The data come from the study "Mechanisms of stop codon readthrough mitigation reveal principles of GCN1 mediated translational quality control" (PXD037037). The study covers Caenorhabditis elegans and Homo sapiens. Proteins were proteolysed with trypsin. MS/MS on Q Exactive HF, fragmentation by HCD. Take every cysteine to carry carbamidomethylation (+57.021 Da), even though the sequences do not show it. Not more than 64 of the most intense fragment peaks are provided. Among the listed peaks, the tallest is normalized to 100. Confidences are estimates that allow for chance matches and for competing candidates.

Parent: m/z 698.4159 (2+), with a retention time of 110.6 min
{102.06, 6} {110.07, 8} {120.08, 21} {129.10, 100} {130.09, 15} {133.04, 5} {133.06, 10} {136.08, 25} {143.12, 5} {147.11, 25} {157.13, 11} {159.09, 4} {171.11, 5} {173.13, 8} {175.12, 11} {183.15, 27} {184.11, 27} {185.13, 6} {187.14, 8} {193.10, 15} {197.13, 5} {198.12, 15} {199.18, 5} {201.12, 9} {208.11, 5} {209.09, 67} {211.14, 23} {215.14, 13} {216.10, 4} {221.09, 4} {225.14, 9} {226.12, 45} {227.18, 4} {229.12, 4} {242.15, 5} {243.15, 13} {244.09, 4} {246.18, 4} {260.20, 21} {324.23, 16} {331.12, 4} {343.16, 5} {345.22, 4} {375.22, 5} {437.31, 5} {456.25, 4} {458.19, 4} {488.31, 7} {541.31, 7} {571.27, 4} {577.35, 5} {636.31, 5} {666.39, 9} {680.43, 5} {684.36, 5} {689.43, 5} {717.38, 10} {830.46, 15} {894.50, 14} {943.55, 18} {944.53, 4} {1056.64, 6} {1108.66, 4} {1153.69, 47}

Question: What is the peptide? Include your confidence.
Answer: NKPILLNDLDLK (confident)

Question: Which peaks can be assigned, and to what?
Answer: 129.10 [y1-H2O], 130.09 [y1-NH3], 147.11 [y1], 225.14 [b2-H2O], 226.12 [b2-NH3], 243.15 [b2], 260.20 [y2], 324.23 [int PIL], 343.16 [int LND], 375.22 [y3], 437.31 [int PILL], 456.25 [int LLND], 458.19 [int NDLD], 488.31 [y4], 577.35 [y10²⁺], 666.39 [int PILLND], 717.38 [y6], 830.46 [y7], 943.55 [y8], 1056.64 [y9], 1153.69 [y10]

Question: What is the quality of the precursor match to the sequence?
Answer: Computed m/z 698.4139, giving +2.8 ppm error.

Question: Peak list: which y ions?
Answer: y1, y2, y3, y4, y6, y7, y8, y9 and y10.

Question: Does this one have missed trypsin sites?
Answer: Missed cleavages: none.

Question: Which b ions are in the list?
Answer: b2.